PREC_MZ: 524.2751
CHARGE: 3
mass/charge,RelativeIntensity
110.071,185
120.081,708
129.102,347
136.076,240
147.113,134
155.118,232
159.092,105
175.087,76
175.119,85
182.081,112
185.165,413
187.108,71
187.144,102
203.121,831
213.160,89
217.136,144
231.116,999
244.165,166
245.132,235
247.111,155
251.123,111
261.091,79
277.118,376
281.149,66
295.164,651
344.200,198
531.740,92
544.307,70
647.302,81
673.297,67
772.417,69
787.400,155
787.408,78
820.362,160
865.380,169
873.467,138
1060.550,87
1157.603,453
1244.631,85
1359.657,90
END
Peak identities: y1 = 147.113, y2 = 244.165, y3(2+) = 187.108, y8 = 873.467, b2 = 213.160, y1-18 = 129.102, a2 = 185.165, immonium W = 159.092
Interpretation: LVDSPWSDLGKEPK
Conf.: 90%
Modified residues: none
Elemental formula: C71H111N17O23
Calculated mass: 1569.8039 Da
Error: -0.3 ppm
Neutral mass: 1569.803 Da

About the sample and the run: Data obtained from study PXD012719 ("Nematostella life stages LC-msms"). Biological source: Nematostella vectensis. Digestion protease: trypsin. Spectra from Q Exactive. Note that fragments of known charge are reported as if singly charged.